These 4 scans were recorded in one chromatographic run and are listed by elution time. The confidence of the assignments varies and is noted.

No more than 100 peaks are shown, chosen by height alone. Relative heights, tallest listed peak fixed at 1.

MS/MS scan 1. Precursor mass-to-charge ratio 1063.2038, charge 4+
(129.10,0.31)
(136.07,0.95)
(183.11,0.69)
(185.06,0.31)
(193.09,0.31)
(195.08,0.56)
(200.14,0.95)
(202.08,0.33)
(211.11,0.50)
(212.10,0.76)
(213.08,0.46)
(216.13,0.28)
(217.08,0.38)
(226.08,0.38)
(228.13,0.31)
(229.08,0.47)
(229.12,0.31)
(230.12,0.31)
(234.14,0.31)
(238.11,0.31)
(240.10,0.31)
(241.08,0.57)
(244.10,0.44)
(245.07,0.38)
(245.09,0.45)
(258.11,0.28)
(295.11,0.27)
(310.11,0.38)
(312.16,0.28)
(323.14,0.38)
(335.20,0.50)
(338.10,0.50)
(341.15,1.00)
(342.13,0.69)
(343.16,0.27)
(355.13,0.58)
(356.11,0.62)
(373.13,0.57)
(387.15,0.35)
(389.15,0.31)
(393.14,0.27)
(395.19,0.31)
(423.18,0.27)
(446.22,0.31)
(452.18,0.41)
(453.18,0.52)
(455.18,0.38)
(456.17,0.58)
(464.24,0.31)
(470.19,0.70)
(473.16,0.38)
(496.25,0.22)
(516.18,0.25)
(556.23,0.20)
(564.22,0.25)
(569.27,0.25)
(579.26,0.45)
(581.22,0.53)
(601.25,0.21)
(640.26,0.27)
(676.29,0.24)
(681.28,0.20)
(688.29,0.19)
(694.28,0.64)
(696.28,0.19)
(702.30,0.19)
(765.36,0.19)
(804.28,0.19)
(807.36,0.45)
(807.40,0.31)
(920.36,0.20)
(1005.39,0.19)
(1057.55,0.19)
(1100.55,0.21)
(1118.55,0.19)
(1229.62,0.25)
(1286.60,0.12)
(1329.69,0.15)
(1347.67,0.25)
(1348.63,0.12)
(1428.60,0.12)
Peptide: NLDEEIQEPNEEDKQENNGYQEET[Phospho]QMDLIDDETSK
Confidence: 45%
Could also be: NLDEEIQEPNEEDKQENNGY[Phospho]QEETQMDLIDDETSK (prob. 40%); NLDEETQELNEEDDQENNEYQEETQM[Oxidation]DLIDDETSK at M+1 (prob. 5%)
Fragment annotation under the best match:
mz,ion
234.14,y2
335.20,y3
464.24,y4
579.26,y5
694.28,y6
807.36,y7
228.13,b2
343.16,b3
601.25,b5
129.10,y1-H2O
216.13,y2-H2O
446.22,y4-H2O
676.29,y6-H2O
395.19,y7-H2O 2+
211.11,b2-NH3
455.18,b4-NH3
200.14,a2
323.14,int(EPN-H2O)
341.15,int(EPN)
373.13,int(NEE)
387.15,int(QEE)
470.19,int(EPNE)

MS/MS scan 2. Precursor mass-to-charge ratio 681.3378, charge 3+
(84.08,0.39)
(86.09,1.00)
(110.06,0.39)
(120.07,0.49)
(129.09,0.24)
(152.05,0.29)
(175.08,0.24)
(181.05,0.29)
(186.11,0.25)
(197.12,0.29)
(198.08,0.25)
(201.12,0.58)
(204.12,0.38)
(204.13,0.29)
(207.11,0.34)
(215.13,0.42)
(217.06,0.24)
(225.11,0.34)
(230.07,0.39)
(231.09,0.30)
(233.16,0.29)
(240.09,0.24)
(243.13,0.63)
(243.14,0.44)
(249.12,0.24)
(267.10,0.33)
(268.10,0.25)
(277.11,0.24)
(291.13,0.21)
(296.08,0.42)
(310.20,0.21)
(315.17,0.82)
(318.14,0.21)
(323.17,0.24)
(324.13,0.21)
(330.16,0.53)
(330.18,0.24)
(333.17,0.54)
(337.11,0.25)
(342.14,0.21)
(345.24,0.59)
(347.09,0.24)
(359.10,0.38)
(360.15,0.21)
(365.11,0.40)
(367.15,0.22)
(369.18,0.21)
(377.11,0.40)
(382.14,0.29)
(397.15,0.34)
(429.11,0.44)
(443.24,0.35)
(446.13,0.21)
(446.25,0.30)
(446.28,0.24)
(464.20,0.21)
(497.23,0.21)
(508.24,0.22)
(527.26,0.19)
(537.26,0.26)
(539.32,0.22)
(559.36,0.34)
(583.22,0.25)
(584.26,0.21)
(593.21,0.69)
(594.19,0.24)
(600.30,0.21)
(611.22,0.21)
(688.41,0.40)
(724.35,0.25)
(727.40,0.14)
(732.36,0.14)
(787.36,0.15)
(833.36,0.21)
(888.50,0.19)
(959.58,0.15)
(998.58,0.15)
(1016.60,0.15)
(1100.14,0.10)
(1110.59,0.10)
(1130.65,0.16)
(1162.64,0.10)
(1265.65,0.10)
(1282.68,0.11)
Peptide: DNM[Oxidation]SFISTGGGASLELLEGK
Confidence: 99%
Could also be: none close
Fragment annotation:
mz,ion
204.13,y2
333.17,y3
446.25,y4
559.36,y5
688.41,y6
888.50,y8
959.58,y9
230.07,b2
377.11,b3
611.22,b5
315.17,y3-H2O
215.13,y4-NH3 2+
998.58,y10-H2O
359.10,b3-H2O
446.13,b4-H2O
593.21,b5-H2O
594.19,b5-NH3
330.16,int(SLE)
382.14,int(M[Oxidation]SF)
443.24,int(SLEL)

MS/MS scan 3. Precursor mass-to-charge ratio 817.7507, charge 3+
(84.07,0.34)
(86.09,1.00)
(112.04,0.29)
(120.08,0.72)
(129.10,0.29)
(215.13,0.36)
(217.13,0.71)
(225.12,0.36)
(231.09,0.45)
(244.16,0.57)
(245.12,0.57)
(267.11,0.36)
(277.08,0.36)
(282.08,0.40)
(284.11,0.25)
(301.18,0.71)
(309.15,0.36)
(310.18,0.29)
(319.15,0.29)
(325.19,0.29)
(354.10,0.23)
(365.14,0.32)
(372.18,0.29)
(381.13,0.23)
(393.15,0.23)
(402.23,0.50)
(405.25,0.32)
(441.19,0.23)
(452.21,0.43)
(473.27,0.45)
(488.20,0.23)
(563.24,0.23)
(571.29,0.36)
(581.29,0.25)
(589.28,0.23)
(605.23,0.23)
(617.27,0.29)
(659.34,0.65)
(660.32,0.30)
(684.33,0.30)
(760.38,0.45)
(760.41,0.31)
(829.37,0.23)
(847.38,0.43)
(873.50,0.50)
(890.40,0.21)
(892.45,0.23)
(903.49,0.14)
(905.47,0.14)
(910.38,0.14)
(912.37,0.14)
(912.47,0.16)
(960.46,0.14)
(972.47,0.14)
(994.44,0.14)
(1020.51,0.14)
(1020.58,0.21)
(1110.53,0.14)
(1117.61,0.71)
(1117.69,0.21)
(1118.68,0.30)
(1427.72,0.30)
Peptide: ELSSAM[Oxidation]ETEINLPFITADATGPK
Confidence: 90%
Could also be: none close
Fragment annotation:
mz,ion
244.16,y2
301.18,y3
402.23,y4
473.27,y5
659.34,y7
760.38,y8
873.50,y9
1020.51,y10
1117.61,y11
994.44,b9
571.29,y6-NH3
372.18,y8-NH3 2+
225.12,b2-H2O
617.27,b6-H2O
847.38,b8-H2O
215.13,a2
325.19,int(NLP)

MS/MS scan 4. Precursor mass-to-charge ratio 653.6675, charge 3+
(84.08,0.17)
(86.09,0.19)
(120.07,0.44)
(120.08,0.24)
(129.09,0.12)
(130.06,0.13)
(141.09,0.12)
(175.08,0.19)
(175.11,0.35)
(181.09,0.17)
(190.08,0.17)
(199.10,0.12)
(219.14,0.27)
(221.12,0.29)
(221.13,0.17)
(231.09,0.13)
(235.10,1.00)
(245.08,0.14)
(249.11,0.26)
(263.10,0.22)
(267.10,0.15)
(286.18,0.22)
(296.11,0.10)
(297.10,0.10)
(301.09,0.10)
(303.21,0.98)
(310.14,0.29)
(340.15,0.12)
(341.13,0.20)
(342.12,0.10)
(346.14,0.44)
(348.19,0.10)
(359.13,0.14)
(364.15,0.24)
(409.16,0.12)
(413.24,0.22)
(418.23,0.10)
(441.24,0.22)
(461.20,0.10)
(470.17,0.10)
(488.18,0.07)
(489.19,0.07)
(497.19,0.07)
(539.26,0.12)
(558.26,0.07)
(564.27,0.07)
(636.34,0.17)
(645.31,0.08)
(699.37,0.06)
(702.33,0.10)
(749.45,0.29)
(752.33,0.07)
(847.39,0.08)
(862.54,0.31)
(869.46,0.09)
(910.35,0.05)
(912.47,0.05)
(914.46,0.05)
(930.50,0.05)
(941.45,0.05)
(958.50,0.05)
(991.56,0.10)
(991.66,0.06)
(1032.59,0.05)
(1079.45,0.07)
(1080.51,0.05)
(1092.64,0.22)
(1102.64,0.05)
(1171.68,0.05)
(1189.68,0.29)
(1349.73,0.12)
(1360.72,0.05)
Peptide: DFTFVC[Carbamidomethyl]PTEIIAFDKR
Confidence: 99%
Could also be: none close
Fragment annotation:
mz,ion
303.21,y2
418.23,y3
636.34,y5
749.45,y6
862.54,y7
991.56,y8
1092.64,y9
1189.68,y10
1349.73,y11
263.10,b2
364.15,b3
286.18,y2-NH3
1171.68,y10-H2O
346.14,b3-H2O
752.33,b6-H2O
1079.45,b9-H2O
235.10,a2
341.13,int(C[Carbamidomethyl]PT-H2O)
348.19,int(TFV)
359.13,int(C[Carbamidomethyl]PT)
441.24,int(PTEI)
488.18,int(C[Carbamidomethyl]PTE)
120.08,imm F

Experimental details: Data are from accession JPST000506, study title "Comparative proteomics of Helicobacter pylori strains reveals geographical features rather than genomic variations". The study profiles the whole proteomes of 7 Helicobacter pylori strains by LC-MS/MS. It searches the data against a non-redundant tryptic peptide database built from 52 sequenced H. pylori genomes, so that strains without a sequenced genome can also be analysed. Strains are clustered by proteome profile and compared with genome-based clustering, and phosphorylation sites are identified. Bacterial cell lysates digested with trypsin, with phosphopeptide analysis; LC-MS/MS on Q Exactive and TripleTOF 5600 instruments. Digestion protease: trypsin.